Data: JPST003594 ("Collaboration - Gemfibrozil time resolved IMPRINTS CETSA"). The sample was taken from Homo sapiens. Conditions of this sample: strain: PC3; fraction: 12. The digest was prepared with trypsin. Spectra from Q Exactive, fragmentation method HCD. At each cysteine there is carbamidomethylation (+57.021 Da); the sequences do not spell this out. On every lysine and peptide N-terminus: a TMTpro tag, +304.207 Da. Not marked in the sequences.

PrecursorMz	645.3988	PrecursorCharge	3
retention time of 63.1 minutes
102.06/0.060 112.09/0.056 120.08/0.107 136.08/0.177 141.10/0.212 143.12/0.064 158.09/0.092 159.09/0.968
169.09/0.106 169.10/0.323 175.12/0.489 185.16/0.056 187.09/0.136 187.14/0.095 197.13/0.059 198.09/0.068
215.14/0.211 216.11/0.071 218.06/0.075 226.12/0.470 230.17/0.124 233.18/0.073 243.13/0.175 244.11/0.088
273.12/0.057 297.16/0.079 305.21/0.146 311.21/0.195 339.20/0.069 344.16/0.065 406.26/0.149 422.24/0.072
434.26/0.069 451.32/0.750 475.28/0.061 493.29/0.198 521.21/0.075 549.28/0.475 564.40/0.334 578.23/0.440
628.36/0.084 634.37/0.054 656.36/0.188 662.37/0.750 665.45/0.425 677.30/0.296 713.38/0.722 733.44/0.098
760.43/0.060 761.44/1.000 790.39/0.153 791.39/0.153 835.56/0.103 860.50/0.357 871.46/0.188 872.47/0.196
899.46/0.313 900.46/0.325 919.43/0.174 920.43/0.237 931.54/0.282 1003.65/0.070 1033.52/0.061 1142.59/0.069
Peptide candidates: {"EDLVVAPAGITLK": "firm, 99%"}
Modified residues: only the fixed ones; Formula: C76[13C]14H154N16[15N]4O25; Calculated mass: 1933.1745 Da; Error: +0.0 ppm; Matched intensity: 41%; Bonds covered: 10 of 12; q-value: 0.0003; Protein: Inosine-5'-monophosphate dehydrogenase 2 (IMPDH2, P12268); Position in protein: 183-195; Species: Homo sapiens; Measured neutral mass: 1933.175 Da
Matched peaks: 102.06 = Imm-E; 226.12 = int(PAG); 297.16 = int(APAG); 305.21 = intact tag; 339.20 = int(VAPA); 406.26 = a1; 434.26 = b1; 451.32 = y1; 549.28 = b2; 564.40 = y2; 634.37 = a3; 662.37 = b3; 665.45 = y3; 733.44 = a4; 761.44 = b4; 835.56 = y5; 860.50 = b5; 931.54 = b6; 1003.65 = y7
Another precursor seems to contribute: TSYGWIEIVGCADR/3 at m/z 644.33, with 175.12 = y1; 493.29 = b2; 521.21 = y4; 578.23 = y5; 656.36 = b3; 677.30 = y6; 713.38 = b4; 790.39 = y7; 899.46 = b5; 919.43 = y8